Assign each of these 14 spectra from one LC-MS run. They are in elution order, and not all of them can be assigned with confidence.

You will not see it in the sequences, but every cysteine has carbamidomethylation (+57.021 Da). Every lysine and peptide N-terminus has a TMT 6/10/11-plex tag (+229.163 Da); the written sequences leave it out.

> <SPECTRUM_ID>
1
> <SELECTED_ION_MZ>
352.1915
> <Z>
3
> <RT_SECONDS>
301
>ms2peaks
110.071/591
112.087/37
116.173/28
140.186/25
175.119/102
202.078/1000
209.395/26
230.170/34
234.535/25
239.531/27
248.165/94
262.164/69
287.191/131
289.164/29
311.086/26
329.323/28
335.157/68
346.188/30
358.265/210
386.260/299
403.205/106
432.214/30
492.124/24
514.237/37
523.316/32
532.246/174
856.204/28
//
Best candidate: GVHENNR
Probability: 95%
PTMs: only the fixed ones | Calculated monoisotopic mass: 1053.5518 Da
Peak annotations: 175.12: y1; 289.16: y2; 403.21: y3; 532.25: y4; 335.16: y5^2+; 287.19: b1; 386.26: b2; 523.32: b3; 262.16: b3^2+; 514.24: y4-H2O; 432.21: b6-NH3^2+; 358.27: a2; 346.19: prec-H2O^3+; 110.07: H immonium; 112.09: R-NH3 immonium; 230.17: tag ion

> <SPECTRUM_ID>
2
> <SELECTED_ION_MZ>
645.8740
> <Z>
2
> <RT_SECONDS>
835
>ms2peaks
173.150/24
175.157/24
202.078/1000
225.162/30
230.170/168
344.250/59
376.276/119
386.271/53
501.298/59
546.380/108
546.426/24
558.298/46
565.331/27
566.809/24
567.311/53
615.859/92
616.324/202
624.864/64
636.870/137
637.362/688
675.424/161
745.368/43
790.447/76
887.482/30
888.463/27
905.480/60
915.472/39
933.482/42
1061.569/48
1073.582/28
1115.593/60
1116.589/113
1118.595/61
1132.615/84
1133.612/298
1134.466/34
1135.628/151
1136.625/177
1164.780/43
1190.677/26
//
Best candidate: RDDEGLK
Probability: 30%
Not ruled out: RDDEGIK (prob. 30%)
I/L variants: identical fragment masses.
Peak annotations, assuming the first: 376.28: y1; 546.38: y3; 675.42: y4; 790.45: y5; 905.48: y6; 386.27: b1; 501.30: b2; 616.32: b3; 745.37: b4; 915.47: b6; 887.48: a6; 636.87: prec-H2O^2+; 637.36: prec-NH3^2+; 230.17: tag ion

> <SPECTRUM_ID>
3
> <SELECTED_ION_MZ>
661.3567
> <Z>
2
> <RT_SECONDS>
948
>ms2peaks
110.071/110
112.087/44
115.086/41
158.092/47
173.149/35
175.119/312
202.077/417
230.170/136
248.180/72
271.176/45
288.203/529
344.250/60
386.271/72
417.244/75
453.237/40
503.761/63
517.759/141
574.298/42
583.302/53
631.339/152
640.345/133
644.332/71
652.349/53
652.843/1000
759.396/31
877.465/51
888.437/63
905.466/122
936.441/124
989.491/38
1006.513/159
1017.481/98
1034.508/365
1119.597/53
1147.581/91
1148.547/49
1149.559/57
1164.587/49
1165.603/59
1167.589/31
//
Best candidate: RFENEEIR
Probability: 60%
Peak annotations: 175.12: y1; 288.20: y2; 417.24: y3; 936.44: y7; 386.27: b1; 905.47: b5; 453.24: b5^2+; 1034.51: b6; 517.76: b6^2+; 574.30: b7^2+; 158.09: y1-NH3; 271.18: y2-NH3; 759.40: b4-NH3; 888.44: b5-NH3; 1017.48: b6-NH3; 877.47: a5; 1006.51: a6; 652.35: prec-H2O^2+; 652.84: prec-NH3^2+; 112.09: R-NH3 immonium; 230.17: tag ion

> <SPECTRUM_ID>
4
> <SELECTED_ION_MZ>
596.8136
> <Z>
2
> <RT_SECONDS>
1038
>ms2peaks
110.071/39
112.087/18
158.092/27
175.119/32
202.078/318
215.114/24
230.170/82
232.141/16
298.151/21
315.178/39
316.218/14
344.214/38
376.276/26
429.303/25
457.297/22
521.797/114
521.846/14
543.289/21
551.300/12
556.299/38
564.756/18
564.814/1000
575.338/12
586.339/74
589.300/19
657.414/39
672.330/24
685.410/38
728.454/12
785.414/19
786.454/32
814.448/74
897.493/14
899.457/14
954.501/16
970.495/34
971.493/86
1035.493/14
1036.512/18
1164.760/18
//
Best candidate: NIEVEM[Oxidation]GR
Probability: 95%
PTMs: oxidation on M6 | Calculated monoisotopic mass: 1191.6121 Da
Peak annotations: 175.12: y1; 232.14: y2; 344.21: b1; 457.30: b2; 586.34: b3; 685.41: b4; 814.45: b5; 158.09: y1-NH3; 215.11: y2-NH3; 315.18: y3-CH4SO; 543.29: y5-CH4SO; 672.33: y6-CH4SO; 785.41: y7-CH4SO; 897.49: b6-CH4SO; 316.22: a1; 429.30: a2; 657.41: a4; 786.45: a5; 564.81: prec-CH4SO^2+; 112.09: R-NH3 immonium; 230.17: tag ion

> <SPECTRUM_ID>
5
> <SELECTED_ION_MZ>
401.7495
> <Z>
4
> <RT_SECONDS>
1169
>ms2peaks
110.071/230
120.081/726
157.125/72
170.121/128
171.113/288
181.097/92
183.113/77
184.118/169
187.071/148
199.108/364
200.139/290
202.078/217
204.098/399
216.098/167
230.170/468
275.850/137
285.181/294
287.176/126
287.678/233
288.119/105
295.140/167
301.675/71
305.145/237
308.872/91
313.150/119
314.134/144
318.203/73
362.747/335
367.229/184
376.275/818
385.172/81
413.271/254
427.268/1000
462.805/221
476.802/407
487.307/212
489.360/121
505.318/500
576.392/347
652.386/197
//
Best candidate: HKEVFEK
Probability: 90%
PTMs: only the fixed ones | Calculated monoisotopic mass: 1602.9702 Da
Peak annotations: 376.28: y1; 505.32: y2; 652.39: y3; 367.23: b1; 184.12: b1^2+; 362.75: b2^2+; 427.27: b3^2+; 285.18: b3^3+; 476.80: b4^2+; 318.20: b4^3+; 487.31: y2-H2O; 110.07: H immonium; 120.08: F immonium; 230.17: tag ion

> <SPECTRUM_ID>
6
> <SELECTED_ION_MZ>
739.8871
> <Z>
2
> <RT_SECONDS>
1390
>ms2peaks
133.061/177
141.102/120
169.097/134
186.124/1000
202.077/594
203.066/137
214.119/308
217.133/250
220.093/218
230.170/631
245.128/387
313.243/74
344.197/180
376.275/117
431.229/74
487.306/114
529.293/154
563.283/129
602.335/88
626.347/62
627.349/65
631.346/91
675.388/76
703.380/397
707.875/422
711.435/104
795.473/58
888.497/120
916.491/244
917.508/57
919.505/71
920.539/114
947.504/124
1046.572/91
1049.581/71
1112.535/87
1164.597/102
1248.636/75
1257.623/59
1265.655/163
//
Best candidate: no peptide assigned

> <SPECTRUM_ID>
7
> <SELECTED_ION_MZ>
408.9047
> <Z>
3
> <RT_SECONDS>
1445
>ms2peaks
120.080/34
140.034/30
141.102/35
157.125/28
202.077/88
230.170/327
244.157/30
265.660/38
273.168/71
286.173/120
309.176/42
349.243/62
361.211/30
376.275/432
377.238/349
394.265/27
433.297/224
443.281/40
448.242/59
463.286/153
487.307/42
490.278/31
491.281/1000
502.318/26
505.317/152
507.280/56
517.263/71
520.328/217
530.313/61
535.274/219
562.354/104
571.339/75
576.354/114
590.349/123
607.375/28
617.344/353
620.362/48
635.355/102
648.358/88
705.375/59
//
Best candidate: FNVDSGK
Probability: 95%
PTMs: only the fixed ones | Calculated monoisotopic mass: 1223.6916 Da
Peak annotations: 376.28: y1; 433.30: y2; 520.33: y3; 635.36: y4; 377.24: b1; 491.28: b2; 590.35: b3; 705.38: b4; 502.32: y3-H2O; 617.34: y4-H2O; 309.18: y4-H2O^2+; 349.24: a1; 463.29: a2; 562.35: a3; 120.08: F immonium; 230.17: tag ion

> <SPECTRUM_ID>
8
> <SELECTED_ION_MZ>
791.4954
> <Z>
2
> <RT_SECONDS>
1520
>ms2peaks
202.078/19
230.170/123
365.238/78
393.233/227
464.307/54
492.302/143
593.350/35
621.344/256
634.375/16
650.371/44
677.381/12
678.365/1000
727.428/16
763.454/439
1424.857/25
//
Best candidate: KVDELYK
Probability: 50%
Peak annotations: 763.45: y4-H2O; 230.17: tag ion

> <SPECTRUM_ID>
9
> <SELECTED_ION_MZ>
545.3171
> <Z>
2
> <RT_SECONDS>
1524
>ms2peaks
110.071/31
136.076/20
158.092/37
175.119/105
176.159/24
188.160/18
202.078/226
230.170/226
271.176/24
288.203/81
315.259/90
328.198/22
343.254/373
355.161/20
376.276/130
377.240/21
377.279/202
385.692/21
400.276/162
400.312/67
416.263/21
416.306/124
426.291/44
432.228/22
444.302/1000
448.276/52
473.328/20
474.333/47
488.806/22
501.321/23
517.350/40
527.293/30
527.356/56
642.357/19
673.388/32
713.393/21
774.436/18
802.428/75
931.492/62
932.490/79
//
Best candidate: unidentified

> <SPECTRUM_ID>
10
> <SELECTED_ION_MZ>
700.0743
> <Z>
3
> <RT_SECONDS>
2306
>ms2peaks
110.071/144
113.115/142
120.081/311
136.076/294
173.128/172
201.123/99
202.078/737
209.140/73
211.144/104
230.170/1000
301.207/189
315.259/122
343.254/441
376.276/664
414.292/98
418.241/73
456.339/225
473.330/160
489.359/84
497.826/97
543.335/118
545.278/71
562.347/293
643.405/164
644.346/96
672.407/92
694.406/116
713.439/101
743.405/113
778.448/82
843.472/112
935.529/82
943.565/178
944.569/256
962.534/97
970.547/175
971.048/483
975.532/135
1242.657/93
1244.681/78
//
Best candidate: AIEGLFDENFKK
Probability: 85%
PTMs: only the fixed ones | Calculated monoisotopic mass: 2097.2079 Da
Peak annotations: 376.28: y1; 497.83: y4^2+; 562.35: y5^2+; 778.45: y9^2+; 301.21: b1; 414.29: b2; 543.34: b3; 713.44: b5; 975.53: b7; 694.41: prec-NH3^3+; 120.08: F immonium; 230.17: tag ion

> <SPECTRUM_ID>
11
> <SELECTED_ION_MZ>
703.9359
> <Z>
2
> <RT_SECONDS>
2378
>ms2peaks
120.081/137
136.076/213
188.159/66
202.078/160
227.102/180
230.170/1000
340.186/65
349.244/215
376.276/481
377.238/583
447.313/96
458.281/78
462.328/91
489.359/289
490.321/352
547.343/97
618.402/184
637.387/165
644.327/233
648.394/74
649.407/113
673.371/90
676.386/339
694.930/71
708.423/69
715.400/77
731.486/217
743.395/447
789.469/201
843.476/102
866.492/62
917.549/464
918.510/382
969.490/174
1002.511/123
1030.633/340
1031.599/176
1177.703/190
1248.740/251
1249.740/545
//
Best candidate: FIGELELK
Probability: 95%
PTMs: only the fixed ones | Calculated monoisotopic mass: 1405.8586 Da
Peak annotations: 376.28: y1; 489.36: y2; 618.40: y3; 731.49: y4; 917.55: y6; 1030.63: y7; 377.24: b1; 490.32: b2; 547.34: b3; 676.39: b4; 789.47: b5; 918.51: b6; 1031.60: b7; 349.24: a1; 462.33: a2; 648.39: a4; 694.93: prec-H2O^2+; 120.08: F immonium; 230.17: tag ion

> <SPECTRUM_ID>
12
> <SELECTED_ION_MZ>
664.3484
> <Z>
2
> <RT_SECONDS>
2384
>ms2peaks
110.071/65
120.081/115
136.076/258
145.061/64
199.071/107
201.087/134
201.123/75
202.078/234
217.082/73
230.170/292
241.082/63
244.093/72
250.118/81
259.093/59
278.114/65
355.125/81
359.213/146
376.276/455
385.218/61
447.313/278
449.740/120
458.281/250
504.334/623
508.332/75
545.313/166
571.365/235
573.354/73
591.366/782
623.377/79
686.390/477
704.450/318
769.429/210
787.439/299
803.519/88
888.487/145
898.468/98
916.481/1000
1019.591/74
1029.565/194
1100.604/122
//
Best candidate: unknown

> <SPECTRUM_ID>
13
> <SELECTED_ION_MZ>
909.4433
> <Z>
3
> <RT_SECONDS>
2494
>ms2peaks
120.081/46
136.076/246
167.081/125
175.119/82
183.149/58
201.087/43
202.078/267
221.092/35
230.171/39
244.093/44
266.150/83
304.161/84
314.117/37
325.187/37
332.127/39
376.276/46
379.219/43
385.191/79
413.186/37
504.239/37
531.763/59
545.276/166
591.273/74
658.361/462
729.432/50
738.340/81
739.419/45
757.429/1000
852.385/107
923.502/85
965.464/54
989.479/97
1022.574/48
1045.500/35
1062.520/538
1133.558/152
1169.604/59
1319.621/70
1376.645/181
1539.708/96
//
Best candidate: none found

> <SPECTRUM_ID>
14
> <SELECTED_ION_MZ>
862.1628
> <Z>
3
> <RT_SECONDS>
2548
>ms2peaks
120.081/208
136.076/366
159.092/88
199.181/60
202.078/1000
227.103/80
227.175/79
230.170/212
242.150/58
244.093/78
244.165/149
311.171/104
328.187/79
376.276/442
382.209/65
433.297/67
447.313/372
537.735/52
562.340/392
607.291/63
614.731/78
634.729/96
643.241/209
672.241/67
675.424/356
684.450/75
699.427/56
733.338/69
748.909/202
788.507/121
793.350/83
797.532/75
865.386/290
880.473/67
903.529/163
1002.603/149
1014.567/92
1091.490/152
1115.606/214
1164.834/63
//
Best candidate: VILEILNSQEEPMALAEVK
Probability: 65%
Peak annotations: 376.28: y1; 675.42: y4; 788.51: y5; 684.45: b4; 797.53: b5; 230.17: tag ion

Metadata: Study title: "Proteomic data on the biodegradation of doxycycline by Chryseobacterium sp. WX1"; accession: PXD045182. Sample species: Chryseobacterium sp. P567. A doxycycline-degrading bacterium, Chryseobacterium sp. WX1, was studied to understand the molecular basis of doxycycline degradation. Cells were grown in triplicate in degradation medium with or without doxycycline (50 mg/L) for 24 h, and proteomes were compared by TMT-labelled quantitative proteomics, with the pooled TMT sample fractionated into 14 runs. Conditions of this sample: strain: WX1; material: cells; time: 24 h; medium: doxycycline degradation medium. Peptides were generated by digestion with trypsin. Mass spectrometer: Orbitrap Exploris 480. Fragmentation method: HCD.